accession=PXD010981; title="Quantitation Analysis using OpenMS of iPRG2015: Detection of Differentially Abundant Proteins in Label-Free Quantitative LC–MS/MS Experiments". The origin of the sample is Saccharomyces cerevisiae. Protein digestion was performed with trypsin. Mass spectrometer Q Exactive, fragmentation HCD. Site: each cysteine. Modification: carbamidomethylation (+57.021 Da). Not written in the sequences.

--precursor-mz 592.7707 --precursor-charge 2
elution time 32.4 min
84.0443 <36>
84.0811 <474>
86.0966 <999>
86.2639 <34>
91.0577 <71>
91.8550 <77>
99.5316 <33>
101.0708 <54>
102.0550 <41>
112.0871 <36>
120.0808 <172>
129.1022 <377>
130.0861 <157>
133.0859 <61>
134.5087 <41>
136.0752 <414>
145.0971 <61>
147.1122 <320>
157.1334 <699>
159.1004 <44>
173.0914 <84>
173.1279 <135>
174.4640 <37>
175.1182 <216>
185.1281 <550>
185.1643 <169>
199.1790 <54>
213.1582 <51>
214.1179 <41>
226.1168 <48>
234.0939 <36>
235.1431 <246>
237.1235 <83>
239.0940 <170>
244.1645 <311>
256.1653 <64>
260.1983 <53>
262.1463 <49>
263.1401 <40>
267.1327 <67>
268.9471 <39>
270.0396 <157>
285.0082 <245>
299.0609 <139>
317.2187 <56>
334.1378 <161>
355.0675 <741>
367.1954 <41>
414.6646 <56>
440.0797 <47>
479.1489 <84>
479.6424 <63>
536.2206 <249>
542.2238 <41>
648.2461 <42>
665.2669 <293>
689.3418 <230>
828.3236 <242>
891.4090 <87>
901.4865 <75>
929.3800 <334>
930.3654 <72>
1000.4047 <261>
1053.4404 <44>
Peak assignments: y(1) (175.1182), y(2) (262.1463), y(4) (536.2206), y(5) (665.2669), y(6) (828.3236), y(6)++ (414.6646), y(7) (929.3800), y(8) (1000.4047), b(2) (185.1281), b(3) (256.1653), y(5)-NH3 (648.2461), a(2) (157.1334), AT-CO internal (145.0971), AT internal (173.0914), Imm-E-H2O (84.0443), Imm-L/I (86.0966), Imm-E (102.0550), Imm-R-NH3 (112.0871), Imm-Y (136.0752)
Top candidate: ALATYENCSR, probability 99%
Molecular formula: C48H77N15O18S | Mass error: -2.0 ppm | Matched intensity: 45% | Bonds covered: 7 of 9 | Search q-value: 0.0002 | Protein: Trafficking protein particle complex III-specific subunit 85 (TRS85, P46944) | Location: 486-495 | Protein's organism: Saccharomyces cerevisiae | Neutral mass: 1183.527 Da | Order taken from the database: A1-L2, N7-C8